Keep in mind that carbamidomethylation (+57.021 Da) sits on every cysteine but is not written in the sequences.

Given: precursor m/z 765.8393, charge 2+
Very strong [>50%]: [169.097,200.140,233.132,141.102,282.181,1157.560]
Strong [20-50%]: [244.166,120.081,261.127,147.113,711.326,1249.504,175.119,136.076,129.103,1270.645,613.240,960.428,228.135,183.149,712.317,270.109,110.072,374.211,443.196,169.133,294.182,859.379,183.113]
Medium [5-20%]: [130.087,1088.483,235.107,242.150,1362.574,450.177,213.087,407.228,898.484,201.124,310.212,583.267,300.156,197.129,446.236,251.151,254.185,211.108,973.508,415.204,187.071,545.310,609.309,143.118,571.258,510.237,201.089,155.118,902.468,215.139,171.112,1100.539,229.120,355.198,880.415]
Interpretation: NLDSCWNSFYPK
Posterior probability: 90%
PTMs: only the fixed ones
Precursor error: +2.0 ppm
Bonds covered: 4 of 11
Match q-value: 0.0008
Measured neutral mass: 1529.664 Da
Residues the ladder does not order: N1-L2, D3-F9
Annotation: a2 at 200.140, y2 at 244.166, F immonium at 120.081, y1 at 147.113, Y immonium at 136.076, y1-H2O at 129.103, b2 at 228.135, y1-NH3 at 130.087, y3 at 407.228, b2-NH3 at 211.108

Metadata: Organisms in this study: Caenorhabditis elegans and Homo sapiens. Digestion: trypsin. These are HCD spectra acquired on Q Exactive HF.